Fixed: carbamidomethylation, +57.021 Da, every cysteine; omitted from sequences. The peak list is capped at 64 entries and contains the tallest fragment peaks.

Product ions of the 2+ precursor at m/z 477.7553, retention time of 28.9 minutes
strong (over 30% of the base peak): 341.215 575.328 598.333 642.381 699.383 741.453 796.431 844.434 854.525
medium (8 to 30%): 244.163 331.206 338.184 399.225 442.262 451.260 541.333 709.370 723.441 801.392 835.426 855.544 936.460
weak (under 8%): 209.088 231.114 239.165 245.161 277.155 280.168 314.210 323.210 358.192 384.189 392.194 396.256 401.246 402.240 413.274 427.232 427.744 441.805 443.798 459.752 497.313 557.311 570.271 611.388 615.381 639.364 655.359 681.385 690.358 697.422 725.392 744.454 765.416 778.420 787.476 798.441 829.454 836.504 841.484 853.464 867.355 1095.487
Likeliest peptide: TGPTFIYR
Est. probability: 0.99
Formula: C45H67N11O12 | Monoisotopic mass: 953.4971 Da | Mass error: -1.1 ppm | Cleavages seen: 6 of 7 | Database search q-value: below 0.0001 | Observed mass: 953.496 Da | Order not fixed by the main ion series: Y7-R8
Peaks accounted for:
- 338.184: y2
- 451.260: y3
- 598.333: y4
- 699.383: y5
- 796.431: y6
- 853.464: y7
- 427.232: y7++
- 681.385: y5-H2O
- 778.420: y6-H2O
Further peaks fit a co-eluting peptide: VLVTVTPPK [z=2] - b4 413.274, y5 541.333, y6 642.381, y7 741.453

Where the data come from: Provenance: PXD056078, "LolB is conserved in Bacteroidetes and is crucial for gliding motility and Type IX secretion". Species: Flavobacterium johnsoniae. Outer membrane fractions of Flavobacterium johnsoniae wild type and lolA1 or lolB1 deletion strains grown in rich CYE medium were compared by label-free proteomics. The aim was to see which outer membrane proteins and lipoproteins, especially gliding and Type IX secretion components, depend on LolA1 and LolB1. Digestion: trypsin. The data come from timsTOF Pro.